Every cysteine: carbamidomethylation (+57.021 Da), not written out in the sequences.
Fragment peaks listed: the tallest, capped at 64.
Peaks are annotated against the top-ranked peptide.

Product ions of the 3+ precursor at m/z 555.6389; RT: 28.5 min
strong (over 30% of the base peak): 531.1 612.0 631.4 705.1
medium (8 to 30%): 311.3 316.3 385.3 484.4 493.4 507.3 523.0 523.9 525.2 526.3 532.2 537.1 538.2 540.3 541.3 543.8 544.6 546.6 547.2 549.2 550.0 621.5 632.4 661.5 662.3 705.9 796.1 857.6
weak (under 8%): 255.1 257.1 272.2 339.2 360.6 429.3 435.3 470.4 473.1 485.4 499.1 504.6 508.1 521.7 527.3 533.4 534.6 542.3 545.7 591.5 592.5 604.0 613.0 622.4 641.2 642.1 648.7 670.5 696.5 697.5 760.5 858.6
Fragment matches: b3 257.1; y2 272.2; y5++ 311.3; y3 385.3; y7++ 429.3; y4 484.4; y4 13C 485.4; b10++ 523.0; b6-H2O 540.3; b6-NH3 541.3; b6-NH3 13C 542.3; precursor-H2O+++ 550.0; b11++ 591.5; y10++ 612.0; y5 621.5; y5 13C 622.4; y11++ 661.5; y12++ 705.1; y7 857.6; y7 13C 858.6
Best hit: AGQSVDHLHVHVIPR
Posterior probability: 99%
Chemical formula: C73H117N25O20
Monoisotopic mass: 1663.8907 Da
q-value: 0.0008
Protein: HIT family protein (H641_02453, U1FDS3)
Location: 89-103
Neutral mass: 1663.895 Da
Termini: one end was not made by the enzyme

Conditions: The sample comes from Cutibacterium granulosum DSM 20700. Enzyme: trypsin. The instrument was Orbitrap Fusion Lumos, and the fragmentation method was CID. Fragments were measured at unit resolution, so match them within 0.5 m/z.